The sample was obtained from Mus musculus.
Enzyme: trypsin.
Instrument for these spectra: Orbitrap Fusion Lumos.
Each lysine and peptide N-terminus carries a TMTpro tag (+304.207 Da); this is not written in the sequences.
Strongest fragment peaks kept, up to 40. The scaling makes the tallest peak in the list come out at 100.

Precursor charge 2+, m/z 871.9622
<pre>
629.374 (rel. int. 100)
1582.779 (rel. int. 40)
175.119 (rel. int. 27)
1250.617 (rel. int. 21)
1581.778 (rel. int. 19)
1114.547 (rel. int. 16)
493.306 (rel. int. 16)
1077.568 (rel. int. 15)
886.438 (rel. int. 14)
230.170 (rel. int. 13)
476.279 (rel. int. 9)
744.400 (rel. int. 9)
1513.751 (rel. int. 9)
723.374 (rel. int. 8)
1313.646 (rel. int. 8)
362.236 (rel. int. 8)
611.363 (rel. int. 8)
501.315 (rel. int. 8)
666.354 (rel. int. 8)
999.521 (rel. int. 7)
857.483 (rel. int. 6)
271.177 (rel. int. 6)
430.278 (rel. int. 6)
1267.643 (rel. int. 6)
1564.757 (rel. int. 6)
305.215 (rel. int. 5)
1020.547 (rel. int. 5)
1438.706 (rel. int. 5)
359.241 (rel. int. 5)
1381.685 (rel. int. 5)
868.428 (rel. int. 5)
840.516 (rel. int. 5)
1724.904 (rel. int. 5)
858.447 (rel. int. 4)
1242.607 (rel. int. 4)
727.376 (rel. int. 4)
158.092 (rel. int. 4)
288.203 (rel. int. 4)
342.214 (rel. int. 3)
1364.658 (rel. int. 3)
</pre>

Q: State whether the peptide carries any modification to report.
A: Yes. Mods: oxidation to kynurenine on W3.

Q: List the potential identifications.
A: GNW[Trp->Kynurenin]GYLDQAAALR
Confidence in the match: good, 90%

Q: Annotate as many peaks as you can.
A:
y1-NH3	158.092
y1	175.119
y2-NH3	271.177
y2	288.203
intact tag	305.215
y3-NH3	342.214
y3	359.241
b1	362.236
y4	430.278
b2	476.279
y5	501.315
y6	629.374
b3	666.354
b4	723.374
y7-NH3	727.376
y7	744.400
y8	857.483
a5	858.447
b5-H2O	868.428
b5	886.438
b6	999.521
y9	1020.547
y10	1077.568
b7	1114.547
b8	1242.607
y11-NH3	1250.617
y11	1267.643
b9	1313.646
y12-NH3	1364.658
y12	1381.685

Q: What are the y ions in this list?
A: y1, y2, y3, y4, y5, y6, y7, y8, y9, y10, y11 and y12.

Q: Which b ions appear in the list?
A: b1, b2, b3, b4, b5, b6, b7, b8 and b9.

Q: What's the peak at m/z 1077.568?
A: It is y10 at m/z 1077.568: the last 10 residues (GYLDQAAALR), charge 1+.